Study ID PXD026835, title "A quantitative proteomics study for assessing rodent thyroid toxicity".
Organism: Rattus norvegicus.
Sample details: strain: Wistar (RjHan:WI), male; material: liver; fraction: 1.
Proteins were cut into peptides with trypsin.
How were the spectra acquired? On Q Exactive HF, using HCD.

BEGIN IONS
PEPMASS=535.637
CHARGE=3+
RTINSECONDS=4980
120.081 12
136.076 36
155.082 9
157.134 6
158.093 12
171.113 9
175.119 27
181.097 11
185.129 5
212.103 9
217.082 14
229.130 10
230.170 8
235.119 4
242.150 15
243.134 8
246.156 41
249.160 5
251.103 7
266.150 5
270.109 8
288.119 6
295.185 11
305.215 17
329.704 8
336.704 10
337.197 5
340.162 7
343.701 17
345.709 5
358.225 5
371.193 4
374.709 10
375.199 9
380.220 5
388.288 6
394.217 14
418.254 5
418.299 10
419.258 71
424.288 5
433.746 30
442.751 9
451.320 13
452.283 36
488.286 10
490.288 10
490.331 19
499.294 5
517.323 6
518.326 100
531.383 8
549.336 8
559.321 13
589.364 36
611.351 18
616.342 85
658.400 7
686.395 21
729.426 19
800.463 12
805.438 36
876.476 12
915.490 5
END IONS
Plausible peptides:
1. [+304.2071]-NVATDALGALEAR - almost certain
Modified residues: a TMTpro tag on the N-terminus; Chemical formula: C62[13C]7H118N18[15N]2O23; Theoretical neutral mass: 1603.8854 Da; Share of listed intensity explained: 60%; Organism: Rattus norvegicus; Precursor neutral mass: 1603.889 Da
Matched peaks: 157.134 -> internal AL-CO, 158.093 -> y(1)-NH3, 171.113 -> internal VA, 175.119 -> y(1), 185.129 -> internal AL, 217.082 -> internal TD, 229.130 -> y(2)-NH3, 242.150 -> internal ALG, 243.134 -> internal LE, 246.156 -> y(2), 270.109 -> internal ATD-H2O, 288.119 -> internal ATD, 305.215 -> whole tag, 371.193 -> internal GALE, 375.199 -> y(3), 419.258 -> b(1), 488.286 -> y(4), 490.331 -> a(2), 518.326 -> b(2), 559.321 -> y(5), 589.364 -> b(3), 616.342 -> y(6), 729.426 -> y(7), 800.463 -> y(8), 805.438 -> b(5), 876.476 -> b(6), 915.490 -> y(9)